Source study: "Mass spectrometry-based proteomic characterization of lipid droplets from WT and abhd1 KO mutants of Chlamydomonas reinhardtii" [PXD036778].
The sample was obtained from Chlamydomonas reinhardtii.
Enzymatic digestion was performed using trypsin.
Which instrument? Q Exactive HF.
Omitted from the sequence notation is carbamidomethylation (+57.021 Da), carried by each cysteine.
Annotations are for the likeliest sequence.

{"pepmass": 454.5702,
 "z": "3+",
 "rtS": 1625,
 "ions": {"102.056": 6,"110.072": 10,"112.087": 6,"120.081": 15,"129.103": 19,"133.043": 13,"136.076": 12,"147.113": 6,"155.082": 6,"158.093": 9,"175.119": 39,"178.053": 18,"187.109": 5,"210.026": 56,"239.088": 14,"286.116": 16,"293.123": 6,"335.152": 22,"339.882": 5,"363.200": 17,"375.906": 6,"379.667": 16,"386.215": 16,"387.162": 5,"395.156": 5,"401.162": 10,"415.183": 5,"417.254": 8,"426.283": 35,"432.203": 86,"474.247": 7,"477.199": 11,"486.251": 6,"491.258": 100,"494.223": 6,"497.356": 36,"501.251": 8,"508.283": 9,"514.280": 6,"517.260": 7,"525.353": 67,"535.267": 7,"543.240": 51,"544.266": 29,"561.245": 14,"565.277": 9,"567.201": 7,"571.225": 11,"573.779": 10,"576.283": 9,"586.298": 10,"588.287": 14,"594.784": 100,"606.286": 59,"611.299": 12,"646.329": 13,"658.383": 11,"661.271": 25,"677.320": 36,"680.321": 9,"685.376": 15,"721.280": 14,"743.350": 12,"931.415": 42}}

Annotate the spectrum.
| m/z | ion |
|---|---|
| 112.087 | immonium R-NH3 |
| 133.043 | immonium C(cam) |
| 158.093 | y1-NH3+ |
| 175.119 | y1+ |
| 363.200 | y3+ |
| 426.283 | b4+ |
| 491.258 | y5+ |
| 497.356 | a5+ |
| 525.353 | b5+ |
| 606.286 | y6+ |
| 677.320 | y7+ |
| 685.376 | b6+ |

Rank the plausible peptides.
GRVLVCADGATSR
Confidence: 0.99

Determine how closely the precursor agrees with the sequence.
The deviation from the calculated m/z of 454.5700 is +0.5 ppm.